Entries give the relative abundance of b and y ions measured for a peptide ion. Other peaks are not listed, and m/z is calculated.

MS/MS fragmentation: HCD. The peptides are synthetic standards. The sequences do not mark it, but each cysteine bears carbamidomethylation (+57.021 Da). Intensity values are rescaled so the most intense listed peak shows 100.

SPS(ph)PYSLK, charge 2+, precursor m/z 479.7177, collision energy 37
147.113 80 y1+
185.092 100 b2+
260.197 27 y2+
304.176 19 y5++
347.229 59 y3+
352.090 5 b3+
436.202 22 y7++
510.292 31 y4+
607.345 72 y5+
612.207 3 b5+

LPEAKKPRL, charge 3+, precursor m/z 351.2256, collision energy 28
321.227 2 y5++
356.745 10 y6++
385.256 20 y3+
421.266 11 y7++
460.787 2 b8++
469.793 100 y8++
513.351 14 y4+
641.446 9 y5+
712.483 26 y6+
841.525 10 y7+

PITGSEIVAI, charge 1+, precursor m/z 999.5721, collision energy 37
203.139 7 y2+
211.144 90 b2+
312.192 69 b3+
369.213 27 b4+
456.245 29 b5+
585.288 100 b6+
698.372 32 b7+

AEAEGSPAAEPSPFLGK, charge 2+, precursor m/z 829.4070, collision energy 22
147.113 2 y1+
201.087 16 b2+
204.134 17 y2+
272.124 12 b3+
317.218 5 y3+
401.167 16 b4+
458.188 5 b5+
545.220 57 b6+
557.301 17 y11++
561.340 12 y5+
600.817 5 y12++
629.327 2 y13++
642.273 3 b7+
693.849 9 y14++
713.310 9 b8+
729.367 28 y15++
745.424 50 y7+
784.347 12 b9+
874.467 19 y8+
913.390 21 b10+
945.504 12 y9+
1016.541 3 y10+
1097.475 3 b12+
1113.594 100 y11+
1200.626 9 y12+
1257.647 17 y13+
1386.690 2 y14+
1454.680 5 b15+

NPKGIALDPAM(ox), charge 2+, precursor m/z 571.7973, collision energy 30
166.053 67 y1+
212.103 2 b2+
237.090 20 y2+
334.143 100 y3+
340.198 6 b3+
397.219 5 b4+
405.229 6 b8++
449.170 21 y4+
453.756 8 b9++
489.274 2 b10++
510.303 12 b5+
514.776 2 y10++
562.254 2 y5+
581.341 9 b6+
633.291 3 y6+
694.425 18 b7+
809.452 53 b8+
977.541 19 b10+

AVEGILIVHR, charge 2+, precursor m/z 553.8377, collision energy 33
171.113 46 b2+
175.119 25 y1+
300.155 14 b3+
312.178 17 y2+
319.211 6 y5++
357.177 19 b4+
404.264 6 y7++
411.246 34 y3+
468.785 11 y8++
470.261 11 b5+
518.319 3 y9++
524.330 50 y4+
583.345 7 b6+
637.414 98 y5+
750.498 17 y6+
807.520 72 y7+
936.562 100 y8+

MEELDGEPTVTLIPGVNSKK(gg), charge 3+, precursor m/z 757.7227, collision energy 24
261.090 5 b2+
390.133 4 b3+
422.238 37 y7++
476.283 1 y3+
478.780 3 y8++
503.217 3 b4+
590.326 3 y4+
618.244 4 b5+
689.394 1 y5+
734.430 5 y13++
746.416 5 y6+
804.308 9 b7+
827.462 2 y15++
843.468 100 y7+
884.976 2 y16++
941.518 2 y17++
956.552 9 y8+
1002.408 2 b9+
1006.039 3 y18++
1069.636 2 y9+
1101.477 3 b10+
1170.684 3 y10+
1202.525 7 b11+
1315.609 8 b12+
1428.693 3 b13+